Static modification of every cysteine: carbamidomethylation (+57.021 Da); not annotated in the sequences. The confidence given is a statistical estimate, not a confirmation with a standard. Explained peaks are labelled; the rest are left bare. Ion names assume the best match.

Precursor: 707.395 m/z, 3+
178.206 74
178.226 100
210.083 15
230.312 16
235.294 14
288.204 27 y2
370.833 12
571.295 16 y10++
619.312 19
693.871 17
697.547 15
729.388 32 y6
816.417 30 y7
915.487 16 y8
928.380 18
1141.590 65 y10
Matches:
1. VPLSVQLK[GG]PEVSPTQDIR (confidence 90%)
PTMs: a diglycine remnant of ubiquitin on K8; Molecular formula: C93H158N26O30; Theoretical neutral mass: 2119.1637 Da; Backbone bonds with an ion: 5 of 17; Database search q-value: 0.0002; From protein: RanBP-type and C3HC4-type zinc finger-containing protein 1 (RBCK1, Q9BYM8); Position in protein: 39-56; Neutral mass: 2119.163 Da; Residues the ladder does not order: V1-K8, P9-E10, P13-D16, I17-R18

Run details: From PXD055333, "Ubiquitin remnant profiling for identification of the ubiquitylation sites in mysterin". The analysed material came from Homo sapiens. The sample: strain: HEK293T; material: cells; genotype: mysterin RING finger mutant (H4014N) overexpression; extract: K-ε-GG ubiquitin remnant peptide enrichment. Digest: trypsin. Acquisition details: instrument Orbitrap Fusion Lumos, fragmentation HCD.